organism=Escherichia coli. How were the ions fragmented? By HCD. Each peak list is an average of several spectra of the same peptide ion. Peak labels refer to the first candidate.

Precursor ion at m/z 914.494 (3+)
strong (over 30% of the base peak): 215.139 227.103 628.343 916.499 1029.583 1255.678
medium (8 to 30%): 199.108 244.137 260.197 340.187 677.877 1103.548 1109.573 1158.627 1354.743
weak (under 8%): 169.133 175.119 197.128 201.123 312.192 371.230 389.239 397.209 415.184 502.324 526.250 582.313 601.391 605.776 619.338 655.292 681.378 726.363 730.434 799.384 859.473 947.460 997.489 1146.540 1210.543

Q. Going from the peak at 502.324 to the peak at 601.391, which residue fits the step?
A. The interval measures 99.067 and matches valine (V), residue mass 99.068.

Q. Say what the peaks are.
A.
  260.197 y2
  389.239 y3
  502.324 y4
  601.391 y5
  730.434 y6
  859.473 y7
  916.499 y8
  1029.583 y9
  1158.627 y10
  1255.678 y11
  628.343 y11^2+
  1354.743 y12
  677.877 y12^2+
  227.103 b2
  371.230 y3-H2O
  619.338 y11-H2O^2+
  199.108 a2
  169.133 internal-VP-CO
  197.128 internal-VP
  340.187 internal-PEI
  397.209 internal-PEIG
  415.184 internal-GEEV
  526.250 internal-PEIGE
  655.292 internal-PEIGEE

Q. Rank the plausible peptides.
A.
1. PEM[+15.9949]LIELFRIEVPEIGEEVIEIK	95%